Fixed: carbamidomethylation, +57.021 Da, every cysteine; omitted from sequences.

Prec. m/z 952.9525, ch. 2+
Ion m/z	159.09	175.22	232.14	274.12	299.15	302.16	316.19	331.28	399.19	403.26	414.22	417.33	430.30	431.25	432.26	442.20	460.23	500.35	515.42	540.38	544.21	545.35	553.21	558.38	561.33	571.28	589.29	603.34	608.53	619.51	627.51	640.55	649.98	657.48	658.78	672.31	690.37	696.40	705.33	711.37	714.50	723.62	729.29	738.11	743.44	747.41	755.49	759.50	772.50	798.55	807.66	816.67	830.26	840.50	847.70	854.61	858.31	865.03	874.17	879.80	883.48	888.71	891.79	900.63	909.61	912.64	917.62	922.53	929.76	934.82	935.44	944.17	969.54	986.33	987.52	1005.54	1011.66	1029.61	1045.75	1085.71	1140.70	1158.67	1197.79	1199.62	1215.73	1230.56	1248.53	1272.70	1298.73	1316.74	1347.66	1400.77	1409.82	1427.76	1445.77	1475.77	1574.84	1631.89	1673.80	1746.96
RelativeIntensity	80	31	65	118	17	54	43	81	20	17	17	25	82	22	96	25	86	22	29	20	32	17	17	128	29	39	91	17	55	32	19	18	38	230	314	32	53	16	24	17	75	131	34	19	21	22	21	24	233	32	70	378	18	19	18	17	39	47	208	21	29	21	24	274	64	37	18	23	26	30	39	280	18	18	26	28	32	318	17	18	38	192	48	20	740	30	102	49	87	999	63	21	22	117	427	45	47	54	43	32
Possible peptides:
1. SADWETGEEKDVQVVGR (99%)
Monoisotopic mass: 1903.8912 Da
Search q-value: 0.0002
Measured neutral mass: 1903.890 Da
Ion assignments:
175.22  y1
232.14  y2
331.28  y3
430.30  y4
558.38  y5
657.48  y6
772.50  y7
900.63  y8
1029.61  y9
515.42  y9^2
1158.67  y10
1215.73  y11
608.53  y11^2
1316.74  y12
658.78  y12^2
1445.77  y13
723.62  y13^2
1631.89  y14
816.67  y14^2
1746.96  y15
874.17  y15^2
909.61  y16^2
274.12  b3
460.23  b4
589.29  b5
690.37  b6
747.41  b7
1005.54  b9
1248.53  b11
1347.66  b12
1475.77  b13
1574.84  b14
1673.80  b15
540.38  y5-H2O
755.49  y7-NH3
883.48  y8-NH3
1011.66  y9-H2O
1140.70  y10-H2O
1197.79  y11-H2O
1298.73  y12-H2O
1427.76  y13-H2O
442.20  b4-H2O
571.28  b5-H2O
672.31  b6-H2O
729.29  b7-H2O
858.31  b8-H2O
987.52  b9-H2O
1230.56  b11-H2O
432.26  a4
561.33  a5
944.17  precursor-H2O^2
431.25  y4 M+1

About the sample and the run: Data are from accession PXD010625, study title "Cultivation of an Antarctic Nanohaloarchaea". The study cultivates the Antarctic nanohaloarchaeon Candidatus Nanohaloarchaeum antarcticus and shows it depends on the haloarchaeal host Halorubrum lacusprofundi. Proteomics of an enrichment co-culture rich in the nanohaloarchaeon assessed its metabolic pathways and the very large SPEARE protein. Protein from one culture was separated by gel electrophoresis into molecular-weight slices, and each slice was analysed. Recorded for this sample: run type: fraction series; organism: Candidatus Nanohaloarchaeum antarcticus with Halorubrum lacusprofundi (enrichment co-culture); material: cells (whole cell protein extract); extract: SDS-PAGE gel slice, in-gel trypsin digest; fraction: gel slice 52-95 kDa. Proteins were cut into peptides with trypsin. The peptides were measured on Orbitrap Fusion Lumos. MS2 resolution: low (0.5 m/z tolerance).